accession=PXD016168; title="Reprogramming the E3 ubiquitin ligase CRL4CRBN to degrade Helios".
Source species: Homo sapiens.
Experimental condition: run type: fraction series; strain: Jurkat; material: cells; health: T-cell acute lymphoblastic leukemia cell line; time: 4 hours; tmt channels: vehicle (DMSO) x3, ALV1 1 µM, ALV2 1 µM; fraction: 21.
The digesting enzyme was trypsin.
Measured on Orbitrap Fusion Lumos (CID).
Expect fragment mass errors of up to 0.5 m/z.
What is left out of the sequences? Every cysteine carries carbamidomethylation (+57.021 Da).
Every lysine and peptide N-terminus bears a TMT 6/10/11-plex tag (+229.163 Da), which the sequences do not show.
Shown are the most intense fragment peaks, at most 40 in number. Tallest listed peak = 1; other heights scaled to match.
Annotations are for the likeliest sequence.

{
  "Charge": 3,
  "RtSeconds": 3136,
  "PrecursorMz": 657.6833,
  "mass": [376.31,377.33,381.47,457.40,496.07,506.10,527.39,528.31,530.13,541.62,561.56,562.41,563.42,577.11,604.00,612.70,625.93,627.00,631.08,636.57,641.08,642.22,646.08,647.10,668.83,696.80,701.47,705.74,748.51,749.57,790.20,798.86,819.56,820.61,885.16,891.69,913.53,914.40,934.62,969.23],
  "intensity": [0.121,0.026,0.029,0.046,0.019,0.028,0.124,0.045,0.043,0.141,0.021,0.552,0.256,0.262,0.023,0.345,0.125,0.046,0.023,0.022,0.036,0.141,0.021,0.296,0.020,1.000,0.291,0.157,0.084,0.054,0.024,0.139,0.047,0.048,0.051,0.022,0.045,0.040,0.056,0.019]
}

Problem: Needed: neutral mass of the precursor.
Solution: 1970.028 Da, found by subtracting 1.00728 from the m/z and multiplying the difference by 3.

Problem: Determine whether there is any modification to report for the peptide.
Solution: Negative.

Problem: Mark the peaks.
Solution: 376.31 y1+, 562.41 y2+, 748.51 y4+, 819.56 y5+, 913.53 b6+, 457.40 b6++, 541.62 b8++, 577.11 b9++, 612.70 b10++, 705.74 b12++, 647.10 b11-H2O++, 696.80 b12-H2O++ or b12-NH3++, 377.33 y1+ 13C, 563.42 y2+ 13C

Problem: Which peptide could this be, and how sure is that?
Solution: EHSSDQPAAASVWK
Probability: 0.99